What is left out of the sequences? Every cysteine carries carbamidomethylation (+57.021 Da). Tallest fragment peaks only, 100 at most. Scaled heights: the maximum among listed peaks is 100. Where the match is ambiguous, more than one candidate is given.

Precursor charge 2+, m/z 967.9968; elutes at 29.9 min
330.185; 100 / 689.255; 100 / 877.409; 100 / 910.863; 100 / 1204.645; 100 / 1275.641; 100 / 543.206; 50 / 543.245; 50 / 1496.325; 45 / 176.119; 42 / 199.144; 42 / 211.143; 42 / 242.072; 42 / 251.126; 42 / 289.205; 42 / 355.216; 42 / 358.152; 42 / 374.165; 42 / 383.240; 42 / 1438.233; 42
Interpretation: VVMTTQALTLEDPDVFR (prob. 90%)
Modifications: none
Theoretical neutral mass: 1933.9819 Da
Precursor mass error: -1.5 ppm
Intensity explained: 37%
Cleavages seen: 5 of 16
Order not fixed by the main ion series: T4-Q6, L8-L10, E11-R17
Fragment matches: y7+ at 877.409 | y10+ at 1204.645 | y11+ at 1275.641 | b2+ at 199.144 | b3+ at 330.185

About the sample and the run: The sample: organism: Schwanniomyces etchellsii; strain: CECT 11406; material: yeast cells. The proteins were cleaved with trypsin. The instrument was TripleTOF 6600+.